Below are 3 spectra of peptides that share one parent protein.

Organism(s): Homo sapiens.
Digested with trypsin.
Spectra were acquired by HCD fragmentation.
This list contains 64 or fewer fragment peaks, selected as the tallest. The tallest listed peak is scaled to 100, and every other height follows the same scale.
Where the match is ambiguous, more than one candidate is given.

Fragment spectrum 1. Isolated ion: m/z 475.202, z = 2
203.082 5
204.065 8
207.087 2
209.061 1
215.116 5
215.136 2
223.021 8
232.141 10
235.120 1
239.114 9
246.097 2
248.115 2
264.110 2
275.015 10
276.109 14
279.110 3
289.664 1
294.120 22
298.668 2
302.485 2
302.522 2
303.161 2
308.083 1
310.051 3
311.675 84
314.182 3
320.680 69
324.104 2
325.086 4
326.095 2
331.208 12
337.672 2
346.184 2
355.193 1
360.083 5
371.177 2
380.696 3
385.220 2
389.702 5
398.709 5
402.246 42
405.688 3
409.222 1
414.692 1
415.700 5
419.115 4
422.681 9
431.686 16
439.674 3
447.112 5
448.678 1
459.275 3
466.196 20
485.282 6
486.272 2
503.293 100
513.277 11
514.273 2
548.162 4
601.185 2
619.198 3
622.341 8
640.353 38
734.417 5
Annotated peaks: y2-NH3+ (215.116), y2+ (232.141), int(HT) (239.114), b2+ (310.051), y6-H2O++ (311.675), y3-NH3+ (314.182), y6++ (320.680), y3+ (331.208), y4-NH3+ (385.220), y4+ (402.246), int(HTAV) (409.222), a3+ (419.115), y7-H2O++ (422.681), y7++ (431.686), b3+ (447.112), parent-H2O++ (466.196), y5-H2O+ (485.282), y5-NH3+ (486.272), y5+ (503.293), b4+ (548.162), b5-H2O+ (601.185), b5+ (619.198), y6-H2O+ (622.341), y6+ (640.353)
Leading candidate: SC(+119.00)HTAVGR [90%]

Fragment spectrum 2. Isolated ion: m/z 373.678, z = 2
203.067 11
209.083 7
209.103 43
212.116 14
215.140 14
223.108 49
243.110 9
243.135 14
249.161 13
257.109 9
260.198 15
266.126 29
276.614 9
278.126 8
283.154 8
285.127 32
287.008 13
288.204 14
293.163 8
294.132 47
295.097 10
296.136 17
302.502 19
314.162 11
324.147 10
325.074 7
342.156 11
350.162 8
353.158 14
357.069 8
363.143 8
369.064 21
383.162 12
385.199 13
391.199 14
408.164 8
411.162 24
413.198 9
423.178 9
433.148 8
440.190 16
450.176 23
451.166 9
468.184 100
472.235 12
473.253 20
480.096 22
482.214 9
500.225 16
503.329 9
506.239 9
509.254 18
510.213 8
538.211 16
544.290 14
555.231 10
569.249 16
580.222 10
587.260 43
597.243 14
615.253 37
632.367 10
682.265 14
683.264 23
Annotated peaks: b2+ (203.067), int(AHG) (266.126), int(SAH-H2O) (278.126), int(SAH) (296.136), int(HGF) (342.156), int(SAHG) (353.158), b4+ (411.162), a5+ (440.190), b5-H2O+ (450.176), b5+ (468.184), y4+ (473.253), y5+ (544.290), a6+ (587.260), b6-H2O+ (597.243), b6+ (615.253)
Leading candidate: DSAHGFL [98%]

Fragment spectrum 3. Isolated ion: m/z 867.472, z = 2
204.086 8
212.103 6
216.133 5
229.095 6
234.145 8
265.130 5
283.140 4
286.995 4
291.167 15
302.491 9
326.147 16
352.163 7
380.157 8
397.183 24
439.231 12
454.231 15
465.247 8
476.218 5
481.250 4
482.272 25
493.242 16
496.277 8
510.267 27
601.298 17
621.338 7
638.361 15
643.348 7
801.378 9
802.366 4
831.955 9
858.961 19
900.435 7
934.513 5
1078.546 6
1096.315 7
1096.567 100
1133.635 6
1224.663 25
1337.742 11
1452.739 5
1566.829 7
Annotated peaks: int(PN) (212.103), y2-H2O+ (216.133), int(NN) (229.095), y2+ (234.145), b3-H2O+ (265.130), b3+ (283.140), y3+ (291.167), int(PNN) (326.147), b4-NH3+ (380.157), b4+ (397.183), int(PNNL) (439.231), y4+ (454.231), a5+ (482.272), b5-NH3+ (493.242), int(PVVAE) (496.277), b5+ (510.267), y5+ (601.298), b6-NH3+ (621.338), b6+ (638.361), int(PVVAEF) (643.348), y7+ (801.378), y10+ (1096.567), b11+ (1133.635), y11+ (1224.663), y12+ (1337.742)
Leading candidate: APNNLKPVVAEFYGSK [90%]

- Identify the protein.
  Serotransferrin (TF, P02787).

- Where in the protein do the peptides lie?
  APNNLKPVVAEFYGSK (92-107), DSAHGFL (316-322), SCHTAVGR (468-475).

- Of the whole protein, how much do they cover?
  Covered: 31 of 698 residues = 4%.